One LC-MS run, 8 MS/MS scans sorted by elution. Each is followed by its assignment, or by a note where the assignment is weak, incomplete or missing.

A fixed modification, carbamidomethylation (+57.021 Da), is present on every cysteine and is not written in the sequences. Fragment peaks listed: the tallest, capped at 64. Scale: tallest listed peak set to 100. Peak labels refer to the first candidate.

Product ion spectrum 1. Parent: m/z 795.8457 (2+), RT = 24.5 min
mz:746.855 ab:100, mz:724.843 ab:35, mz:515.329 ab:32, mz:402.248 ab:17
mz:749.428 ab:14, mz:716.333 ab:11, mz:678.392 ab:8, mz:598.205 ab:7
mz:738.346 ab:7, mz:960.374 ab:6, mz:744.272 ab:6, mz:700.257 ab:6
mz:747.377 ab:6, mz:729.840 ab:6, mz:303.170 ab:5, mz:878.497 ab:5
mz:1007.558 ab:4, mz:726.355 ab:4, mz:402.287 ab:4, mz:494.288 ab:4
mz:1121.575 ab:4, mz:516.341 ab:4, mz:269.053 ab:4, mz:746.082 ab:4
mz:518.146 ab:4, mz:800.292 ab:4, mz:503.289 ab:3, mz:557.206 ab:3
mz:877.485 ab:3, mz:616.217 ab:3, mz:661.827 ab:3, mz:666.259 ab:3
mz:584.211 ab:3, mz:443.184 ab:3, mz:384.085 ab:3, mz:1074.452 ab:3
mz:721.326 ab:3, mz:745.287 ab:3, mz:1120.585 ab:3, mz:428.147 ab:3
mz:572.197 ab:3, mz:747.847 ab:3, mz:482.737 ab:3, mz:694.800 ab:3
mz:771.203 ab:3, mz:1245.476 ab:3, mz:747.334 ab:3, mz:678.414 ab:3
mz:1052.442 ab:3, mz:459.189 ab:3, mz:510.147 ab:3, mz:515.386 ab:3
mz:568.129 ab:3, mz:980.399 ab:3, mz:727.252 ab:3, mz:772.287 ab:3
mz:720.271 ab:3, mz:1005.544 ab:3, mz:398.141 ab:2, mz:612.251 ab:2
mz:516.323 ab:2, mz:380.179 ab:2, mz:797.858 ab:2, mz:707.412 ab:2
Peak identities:
ion	m/z
y3 +VQR	402.248
y4 +L	515.329
y5 +Y	678.392
y6 +A	749.428
y7 +Q	877.485
y8 +Q	1005.544
y9 +D	1120.585
y11^2 +DS	661.827
b2 +TS(+79.97)	269.053
b3 +D	384.085
b5-H2O	568.129
b6-H3PO4	616.217
b7-H3PO4	744.272
p-H3PO4^2	746.855
internal DQQA	443.184
Matches:
  TS(+79.97)DSDQQAYLVQR [60%]
  T(+79.97)SDSDQQAYLVQR [25%]
  TSDS(+79.97)DQQAYLVQR [10%]
Source protein: Optineurin (OPTN, Q96CV9); Species: Homo sapiens

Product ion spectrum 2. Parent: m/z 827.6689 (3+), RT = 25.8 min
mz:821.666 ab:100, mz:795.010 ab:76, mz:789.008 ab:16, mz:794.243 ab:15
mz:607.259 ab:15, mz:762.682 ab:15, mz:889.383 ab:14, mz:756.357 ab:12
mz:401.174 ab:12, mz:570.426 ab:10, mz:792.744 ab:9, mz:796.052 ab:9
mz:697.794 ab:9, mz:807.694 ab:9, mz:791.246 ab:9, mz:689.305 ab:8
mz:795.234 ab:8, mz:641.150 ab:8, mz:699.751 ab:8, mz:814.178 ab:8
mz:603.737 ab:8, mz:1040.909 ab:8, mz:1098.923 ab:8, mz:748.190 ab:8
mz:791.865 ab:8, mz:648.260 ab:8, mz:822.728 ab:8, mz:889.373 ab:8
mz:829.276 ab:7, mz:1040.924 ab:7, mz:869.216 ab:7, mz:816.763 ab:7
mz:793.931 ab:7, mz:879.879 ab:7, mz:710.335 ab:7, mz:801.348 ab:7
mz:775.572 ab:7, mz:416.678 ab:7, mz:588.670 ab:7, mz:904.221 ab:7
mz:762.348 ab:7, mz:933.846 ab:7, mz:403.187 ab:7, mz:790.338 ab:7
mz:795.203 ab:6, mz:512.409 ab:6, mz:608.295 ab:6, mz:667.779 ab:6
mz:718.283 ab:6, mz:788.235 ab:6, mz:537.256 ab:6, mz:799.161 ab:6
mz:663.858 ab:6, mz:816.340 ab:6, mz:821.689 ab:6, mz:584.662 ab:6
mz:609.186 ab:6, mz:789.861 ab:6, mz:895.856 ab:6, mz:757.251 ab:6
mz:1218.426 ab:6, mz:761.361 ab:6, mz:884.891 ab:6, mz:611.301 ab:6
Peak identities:
ion	m/z
y5^2	416.678
y9^2	648.260
y10^2 +V	697.794
y16^2	1040.909
b3 +ERD	401.174
y14-H3PO4^2	879.879
b5-H2O	607.259
b7-H3PO4^2	403.187
b14-H2O^2	816.340
p-H3PO4^3	795.010
p-H2O^3	821.666
Matches:
  ERDHSPT(+79.97)PSVFNSDEERY(+79.97)R [35%]
  ERDHS(+79.97)PTPSVFNSDEERY(+79.97)R [30%]
  ERDHSPTPS(+79.97)VFNSDEERY(+79.97)R [15%]
  ERDHS(+79.97)PTPSVFNS(+79.97)DEERYR [5%]

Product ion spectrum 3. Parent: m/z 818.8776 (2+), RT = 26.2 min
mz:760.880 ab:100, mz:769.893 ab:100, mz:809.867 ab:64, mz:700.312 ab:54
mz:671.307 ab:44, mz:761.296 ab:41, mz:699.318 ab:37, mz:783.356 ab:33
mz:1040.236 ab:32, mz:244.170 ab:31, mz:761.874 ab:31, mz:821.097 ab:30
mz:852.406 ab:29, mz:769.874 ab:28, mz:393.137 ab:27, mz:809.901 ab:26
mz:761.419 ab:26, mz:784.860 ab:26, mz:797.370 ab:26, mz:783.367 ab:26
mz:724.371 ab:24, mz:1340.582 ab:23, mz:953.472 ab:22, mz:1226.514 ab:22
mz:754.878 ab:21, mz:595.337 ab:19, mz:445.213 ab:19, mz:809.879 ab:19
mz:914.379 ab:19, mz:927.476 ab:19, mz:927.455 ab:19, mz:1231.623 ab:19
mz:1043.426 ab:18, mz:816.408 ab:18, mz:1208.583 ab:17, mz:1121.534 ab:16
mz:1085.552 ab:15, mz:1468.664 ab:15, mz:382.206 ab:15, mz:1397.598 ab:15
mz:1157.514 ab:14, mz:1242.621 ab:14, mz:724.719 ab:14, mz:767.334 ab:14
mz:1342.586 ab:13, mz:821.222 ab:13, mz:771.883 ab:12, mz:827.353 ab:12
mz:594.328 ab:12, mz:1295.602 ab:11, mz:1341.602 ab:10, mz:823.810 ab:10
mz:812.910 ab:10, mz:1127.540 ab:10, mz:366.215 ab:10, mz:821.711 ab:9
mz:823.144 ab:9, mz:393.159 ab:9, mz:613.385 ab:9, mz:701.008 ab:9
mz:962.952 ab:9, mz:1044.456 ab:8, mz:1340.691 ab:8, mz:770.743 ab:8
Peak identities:
ion	m/z
y2 +PK	244.170
y8	914.379
y9 +E	1043.426
y12 +PSL	1340.582
y13 +G	1397.598
y13^2	699.318
y14 +A	1468.664
y15^2 +P	783.356
b7	594.328
b9 +EE	852.406
b10 +T	953.472
y3-H2O	393.159
y7-H2O	767.334
y8-H3PO4	816.408
y11-NH3	1226.514
y12-H3PO4	1242.621
b12-H2O	1121.534
b13-H2O	1208.583
b14-H3PO4	1295.602
p-H3PO4^2	769.893
p-H2O^2	809.867
Matches:
  APAGPSLEETSVSS(+79.97)PK [70%]
  APAGPSLEETS(+79.97)VSSPK [15%]
  APAGPSLEETSVS(+79.97)SPK [10%]
Source protein: HEAT repeat-containing protein 6 (HEATR6, Q6AI08); Species: Homo sapiens

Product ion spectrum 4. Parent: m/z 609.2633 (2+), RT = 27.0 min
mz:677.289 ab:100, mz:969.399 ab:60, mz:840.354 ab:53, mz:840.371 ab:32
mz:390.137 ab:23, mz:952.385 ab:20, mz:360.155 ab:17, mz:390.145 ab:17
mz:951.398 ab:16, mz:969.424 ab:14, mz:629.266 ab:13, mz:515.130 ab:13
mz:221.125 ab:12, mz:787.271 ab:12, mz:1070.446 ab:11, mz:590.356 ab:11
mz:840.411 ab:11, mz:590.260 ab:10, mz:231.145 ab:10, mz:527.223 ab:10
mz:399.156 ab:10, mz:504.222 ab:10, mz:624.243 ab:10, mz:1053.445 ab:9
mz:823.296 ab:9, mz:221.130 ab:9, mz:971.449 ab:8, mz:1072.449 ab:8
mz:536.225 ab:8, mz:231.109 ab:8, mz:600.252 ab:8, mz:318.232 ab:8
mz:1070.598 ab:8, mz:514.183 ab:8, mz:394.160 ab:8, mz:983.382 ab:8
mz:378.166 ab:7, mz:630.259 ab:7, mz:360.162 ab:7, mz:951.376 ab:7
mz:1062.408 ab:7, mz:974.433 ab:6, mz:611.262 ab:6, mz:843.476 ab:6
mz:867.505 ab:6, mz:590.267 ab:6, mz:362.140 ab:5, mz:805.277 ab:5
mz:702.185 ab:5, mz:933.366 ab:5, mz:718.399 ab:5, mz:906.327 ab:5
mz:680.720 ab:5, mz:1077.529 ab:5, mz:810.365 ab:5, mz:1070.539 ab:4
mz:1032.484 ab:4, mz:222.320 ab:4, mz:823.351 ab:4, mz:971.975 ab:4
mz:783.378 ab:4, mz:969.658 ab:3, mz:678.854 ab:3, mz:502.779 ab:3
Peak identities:
ion	m/z
y2 +Y(+79.97)K	390.145
y4 +SL	590.260
y5 +S	677.289
y6 +Y	840.354
y7 +E	969.399
y8 +T	1070.446
b3 +FTE	378.166
b3-H2O	360.155
b7-H2O	810.365
a2	221.130
p-H2O^2	600.252
internal TEY	394.160
Matches:
  FTEYSSLY(+79.97)K [99%]
Monoisotopic mass: 1216.5053 Da; Backbone bonds with an ion: 6 of 8

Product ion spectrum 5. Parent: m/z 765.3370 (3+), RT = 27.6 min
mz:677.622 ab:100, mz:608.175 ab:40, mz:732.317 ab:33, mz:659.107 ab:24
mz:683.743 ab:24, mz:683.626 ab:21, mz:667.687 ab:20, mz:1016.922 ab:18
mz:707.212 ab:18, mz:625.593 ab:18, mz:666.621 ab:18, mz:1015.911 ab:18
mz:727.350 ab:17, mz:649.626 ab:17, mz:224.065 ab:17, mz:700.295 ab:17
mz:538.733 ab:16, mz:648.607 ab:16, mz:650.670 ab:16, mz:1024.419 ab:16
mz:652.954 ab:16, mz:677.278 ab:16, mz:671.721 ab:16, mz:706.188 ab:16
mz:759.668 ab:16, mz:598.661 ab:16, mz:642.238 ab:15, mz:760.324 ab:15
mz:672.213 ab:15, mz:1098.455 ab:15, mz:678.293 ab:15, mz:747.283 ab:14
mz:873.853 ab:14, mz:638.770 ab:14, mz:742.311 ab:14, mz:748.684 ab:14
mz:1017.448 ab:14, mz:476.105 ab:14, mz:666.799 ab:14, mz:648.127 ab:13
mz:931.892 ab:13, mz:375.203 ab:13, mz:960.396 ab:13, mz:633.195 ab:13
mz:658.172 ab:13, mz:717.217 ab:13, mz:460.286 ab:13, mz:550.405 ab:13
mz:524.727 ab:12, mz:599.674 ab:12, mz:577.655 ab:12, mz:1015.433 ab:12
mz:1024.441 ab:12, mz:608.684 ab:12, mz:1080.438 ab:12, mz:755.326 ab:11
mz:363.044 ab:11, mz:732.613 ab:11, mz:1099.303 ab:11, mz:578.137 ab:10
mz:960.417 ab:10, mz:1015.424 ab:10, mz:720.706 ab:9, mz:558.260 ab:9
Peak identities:
ion	m/z
y9^2	638.770
y14^2	931.892
y15^2 +G	960.396
y16^2 +Q	1024.441
y17^3 +F	732.317
b3 +VFQ	375.203
y16-H2O^2	1015.433
y16-NH3^2	1015.911
b7-NH3	760.324
p-NH3^3	759.668
Matches:
  VFQGTDEQLNDLY(+79.97)HNHQR [60%]

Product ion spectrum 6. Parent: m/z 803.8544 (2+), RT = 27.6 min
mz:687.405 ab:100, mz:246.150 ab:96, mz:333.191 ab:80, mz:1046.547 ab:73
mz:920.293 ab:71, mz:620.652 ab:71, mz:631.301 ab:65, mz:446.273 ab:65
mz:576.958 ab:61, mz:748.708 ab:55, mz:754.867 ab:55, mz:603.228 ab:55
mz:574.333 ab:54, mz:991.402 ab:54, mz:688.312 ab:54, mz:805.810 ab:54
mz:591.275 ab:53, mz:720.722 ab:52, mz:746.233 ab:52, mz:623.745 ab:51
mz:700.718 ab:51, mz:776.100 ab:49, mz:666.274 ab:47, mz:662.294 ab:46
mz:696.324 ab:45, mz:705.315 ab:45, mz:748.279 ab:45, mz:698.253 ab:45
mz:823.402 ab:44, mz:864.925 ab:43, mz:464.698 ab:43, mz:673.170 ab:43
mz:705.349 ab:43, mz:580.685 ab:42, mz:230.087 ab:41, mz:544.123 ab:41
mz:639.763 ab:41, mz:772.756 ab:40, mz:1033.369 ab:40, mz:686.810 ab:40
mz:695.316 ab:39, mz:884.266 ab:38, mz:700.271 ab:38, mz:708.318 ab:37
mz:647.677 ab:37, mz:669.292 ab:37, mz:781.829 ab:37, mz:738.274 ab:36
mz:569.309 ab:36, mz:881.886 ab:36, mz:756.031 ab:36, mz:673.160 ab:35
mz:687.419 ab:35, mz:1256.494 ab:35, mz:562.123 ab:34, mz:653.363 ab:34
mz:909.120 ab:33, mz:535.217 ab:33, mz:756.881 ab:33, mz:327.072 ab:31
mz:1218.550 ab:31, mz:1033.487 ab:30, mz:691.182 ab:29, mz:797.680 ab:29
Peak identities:
ion	m/z
y3 +SAR	333.191
y4 +L	446.273
y5 +Q	574.333
y6 +L	687.419
y11^2	695.316
b5	691.182
b7 +TQ	920.293
b8 +L	1033.369
y11-NH3^2	686.810
b4-H2O	544.123
b5-H2O	673.170
b10-H2O	1256.494
p-H3PO4^2	754.867
Matches:
  GCTY(+79.97)ETQLQLSAR [98%]
Monoisotopic mass: 1605.6858 Da; Backbone bonds with an ion: 6 of 12; Source protein: SH2 domain-containing protein 5 (SH2D5, Q6ZV89); Species: Homo sapiens

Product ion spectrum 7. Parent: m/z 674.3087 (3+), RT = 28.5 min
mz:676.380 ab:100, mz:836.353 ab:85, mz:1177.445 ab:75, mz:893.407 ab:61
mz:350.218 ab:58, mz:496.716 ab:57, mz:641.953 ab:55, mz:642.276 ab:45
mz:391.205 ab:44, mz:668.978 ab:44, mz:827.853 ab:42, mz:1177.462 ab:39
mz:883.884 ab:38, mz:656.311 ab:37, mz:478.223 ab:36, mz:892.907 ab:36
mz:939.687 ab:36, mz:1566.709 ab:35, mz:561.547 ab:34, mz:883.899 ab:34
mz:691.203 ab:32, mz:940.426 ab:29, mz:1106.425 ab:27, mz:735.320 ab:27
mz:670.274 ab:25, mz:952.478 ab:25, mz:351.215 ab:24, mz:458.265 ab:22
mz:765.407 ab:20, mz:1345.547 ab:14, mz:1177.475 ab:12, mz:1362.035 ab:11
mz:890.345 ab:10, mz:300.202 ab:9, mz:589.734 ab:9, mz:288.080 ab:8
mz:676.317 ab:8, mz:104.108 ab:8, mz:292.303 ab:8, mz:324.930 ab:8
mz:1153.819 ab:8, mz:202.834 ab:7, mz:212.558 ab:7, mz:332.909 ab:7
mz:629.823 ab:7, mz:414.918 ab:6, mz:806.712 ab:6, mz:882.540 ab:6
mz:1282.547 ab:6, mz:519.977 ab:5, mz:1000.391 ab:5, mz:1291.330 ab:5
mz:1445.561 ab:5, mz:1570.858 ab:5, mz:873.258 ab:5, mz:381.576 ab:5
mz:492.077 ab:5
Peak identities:
ion	m/z
y6	890.345
y8 +DT	1106.425
y9 +A	1177.462
y11 +PA	1345.547
y14^2 +PTQ	836.353
y15^2 +L	892.907
b3 +VHL	350.218
b6 +PTQ	676.380
b9^2 +PAA	458.265
y14-NH3^2	827.853
y15-H2O^2	883.899
y15^2 13C	893.407
Matches:
  VHLPTQPAADTY(+79.97)SEFHK [90%]
Monoisotopic mass: 2019.9092 Da; Backbone bonds with an ion: 6 of 16; Source protein: BCL-6 corepressor (BCOR, Q6W2J9); Species: Homo sapiens

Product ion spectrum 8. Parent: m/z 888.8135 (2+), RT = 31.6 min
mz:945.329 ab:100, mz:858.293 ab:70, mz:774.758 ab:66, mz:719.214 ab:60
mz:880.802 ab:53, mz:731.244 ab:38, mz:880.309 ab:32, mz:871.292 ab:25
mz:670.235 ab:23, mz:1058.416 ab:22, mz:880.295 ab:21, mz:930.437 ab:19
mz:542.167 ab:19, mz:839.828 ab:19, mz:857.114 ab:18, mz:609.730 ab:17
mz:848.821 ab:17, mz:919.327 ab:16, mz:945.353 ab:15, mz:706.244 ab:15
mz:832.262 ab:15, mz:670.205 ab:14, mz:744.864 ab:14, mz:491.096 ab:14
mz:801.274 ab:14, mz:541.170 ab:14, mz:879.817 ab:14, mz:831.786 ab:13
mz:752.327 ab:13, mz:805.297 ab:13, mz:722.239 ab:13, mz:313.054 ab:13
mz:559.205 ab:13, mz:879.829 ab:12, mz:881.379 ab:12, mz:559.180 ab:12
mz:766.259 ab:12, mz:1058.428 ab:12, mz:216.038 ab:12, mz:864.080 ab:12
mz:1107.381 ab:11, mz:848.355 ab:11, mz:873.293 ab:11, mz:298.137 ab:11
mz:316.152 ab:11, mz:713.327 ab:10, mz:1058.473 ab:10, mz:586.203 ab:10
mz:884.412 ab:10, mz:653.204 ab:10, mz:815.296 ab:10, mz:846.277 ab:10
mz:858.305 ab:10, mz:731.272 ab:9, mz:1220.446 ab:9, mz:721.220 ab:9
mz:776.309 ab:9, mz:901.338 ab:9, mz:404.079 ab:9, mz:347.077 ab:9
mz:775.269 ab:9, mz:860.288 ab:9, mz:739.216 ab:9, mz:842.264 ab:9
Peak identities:
ion	m/z
y4	670.235
y5 +M	801.274
y6 +G	858.293
y7 +S	945.329
y8 +L	1058.416
y9^2 +C	609.730
y10^2 +Y(+79.97)	731.244
y11^2 +S	774.758
b3 +DLS	316.152
b4 +Y(+79.97)	559.180
b5 +C	719.214
b7 +LS	919.327
b9 +GM	1107.381
y4-NH3	653.204
y10-H2O^2	722.239
b3-H2O	298.137
b4-H2O	541.170
p-H3PO4^2	839.828
p-H2O^2	879.817
p-NH3^2	880.295
Matches:
  DLSY(+79.97)CLSGMY(+79.97)DHR [99%]
Monoisotopic mass: 1775.6086 Da; Backbone bonds with an ion: 8 of 12; Source protein: Heterogeneous nuclear ribonucleoprotein F (HNRNPF, P52597); Species: Homo sapiens

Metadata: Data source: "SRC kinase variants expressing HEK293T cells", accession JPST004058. Sample species: Homo sapiens. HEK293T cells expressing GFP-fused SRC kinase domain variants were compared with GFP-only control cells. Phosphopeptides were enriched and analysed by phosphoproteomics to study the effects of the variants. Recorded for this sample: strain: HEK293T; material: cell lysate; extract: TiO2 phosphopeptide enrichment. Digested with trypsin.